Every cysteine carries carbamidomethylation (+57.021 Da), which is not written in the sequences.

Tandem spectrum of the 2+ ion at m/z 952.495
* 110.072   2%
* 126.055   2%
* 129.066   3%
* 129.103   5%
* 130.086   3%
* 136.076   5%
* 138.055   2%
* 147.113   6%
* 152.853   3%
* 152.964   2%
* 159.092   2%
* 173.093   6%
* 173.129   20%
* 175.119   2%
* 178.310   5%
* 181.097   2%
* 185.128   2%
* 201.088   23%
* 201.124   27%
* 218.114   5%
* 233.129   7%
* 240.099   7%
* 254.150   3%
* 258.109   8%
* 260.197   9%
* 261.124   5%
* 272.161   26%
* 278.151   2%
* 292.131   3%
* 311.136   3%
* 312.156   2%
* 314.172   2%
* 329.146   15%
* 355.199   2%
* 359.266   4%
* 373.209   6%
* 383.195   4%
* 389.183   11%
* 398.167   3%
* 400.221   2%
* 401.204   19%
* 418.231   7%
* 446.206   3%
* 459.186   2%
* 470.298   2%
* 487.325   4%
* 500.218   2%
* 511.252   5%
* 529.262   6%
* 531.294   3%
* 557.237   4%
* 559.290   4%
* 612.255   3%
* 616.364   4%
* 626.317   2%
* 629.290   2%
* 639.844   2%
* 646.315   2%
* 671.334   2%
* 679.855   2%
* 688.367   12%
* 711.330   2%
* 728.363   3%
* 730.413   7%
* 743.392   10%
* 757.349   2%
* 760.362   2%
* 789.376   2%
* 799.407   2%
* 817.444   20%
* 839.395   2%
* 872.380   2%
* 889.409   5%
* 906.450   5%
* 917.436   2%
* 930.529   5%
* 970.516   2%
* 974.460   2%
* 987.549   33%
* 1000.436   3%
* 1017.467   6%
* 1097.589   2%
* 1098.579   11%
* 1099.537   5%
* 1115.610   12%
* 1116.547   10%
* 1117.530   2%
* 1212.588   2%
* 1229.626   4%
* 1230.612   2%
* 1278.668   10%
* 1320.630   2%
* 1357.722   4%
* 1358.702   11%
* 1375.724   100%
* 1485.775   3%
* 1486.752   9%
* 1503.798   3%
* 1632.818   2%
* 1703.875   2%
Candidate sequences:
- SLAEQPYQGLSNEQVLK (99%)
Mods: none; Calculated monoisotopic mass: 1902.9687 Da; Intensity explained: 81%; Source protein: Insulin receptor (INSR, P06213); Taxon: Homo sapiens; Stretches of unproven order: S1-L2
Peak annotations: 129.103 (y1-H2O), 130.086 (y1-NH3), 136.076 (immonium Y), 147.113 (y1), 173.093 (int(AE-CO)), 173.129 (a2), 185.128 (int(LA)), 201.088 (int(AE)), 201.124 (b2), 233.129 (int(PY-CO)), 240.099 (int(EQ-H2O)), 254.150 (b3-H2O), 258.109 (int(EQ)), 260.197 (y2), 261.124 (int(PY)), 272.161 (b3), 292.131 (int(YQ)), 311.136 (int(AEQ-H2O)), 314.172 (int(LAE)), 329.146 (int(AEQ)), 359.266 (y3), 373.209 (a4), 383.195 (b4-H2O), 389.183 (int(QPY)), 401.204 (b4), 446.206 (int(PYQG)), 459.186 (int(SNEQ)), 470.298 (y4-NH3), 487.325 (y4), 511.252 (b5-H2O), 529.262 (b5), 559.290 (int(PYQGL)), 616.364 (y5), 626.317 (b6), 639.844 (y11++), 679.855 (y12-NH3++), 688.367 (y12++), 730.413 (y6), 743.392 (y13-H2O++), 789.376 (b7), 817.444 (y7), 917.436 (b8), 930.529 (y8), 970.516 (y9-NH3), 974.460 (b9), 987.549 (y9), 1097.589 (y10-H2O), 1098.579 (y10-NH3), 1115.610 (y10), 1278.668 (y11), 1357.722 (y12-H2O), 1358.702 (y12-NH3), 1375.724 (y12), 1485.775 (y13-H2O), 1486.752 (y13-NH3), 1503.798 (y13), 1632.818 (y14), 1703.875 (y15)

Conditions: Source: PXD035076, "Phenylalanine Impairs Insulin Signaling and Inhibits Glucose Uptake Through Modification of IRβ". This one is from Homo sapiens. Experimental condition: strain: HepG2; material: cells; genotype: ectopic expression of FLAG-tagged insulin receptor; extract: anti-FLAG immunoprecipitation of insulin receptor, on-bead trypsin digest. The protein sample was treated with trypsin for digestion. MS instrument: Orbitrap Fusion Lumos | fragmentation: HCD.